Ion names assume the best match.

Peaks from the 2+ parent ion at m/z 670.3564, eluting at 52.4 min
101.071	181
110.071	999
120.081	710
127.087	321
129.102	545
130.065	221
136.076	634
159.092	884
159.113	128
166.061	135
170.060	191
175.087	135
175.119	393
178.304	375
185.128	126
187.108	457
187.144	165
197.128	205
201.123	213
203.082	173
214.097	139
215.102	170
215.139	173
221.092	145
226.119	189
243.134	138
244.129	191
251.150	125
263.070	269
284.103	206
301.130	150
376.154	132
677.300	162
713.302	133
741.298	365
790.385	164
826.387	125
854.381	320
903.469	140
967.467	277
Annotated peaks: imm Q = 101.071; imm H = 110.071; a2 = 187.108; b2 = 215.102; b6-CH4SO = 677.300; a6 = 713.302; b6 = 741.298; b7-CH4SO = 790.385; a7 = 826.387; b7 = 854.381; b8-CH4SO = 903.469; b8 = 967.467
ID: DVM[Oxidation]QNHLLQIL [30%]; alternatively another sequence or form [70%]

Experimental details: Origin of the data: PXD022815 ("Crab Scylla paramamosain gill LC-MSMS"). Sample species: Scylla paramamosain. Digest: trypsin. Acquisition: HCD on Orbitrap Fusion Lumos.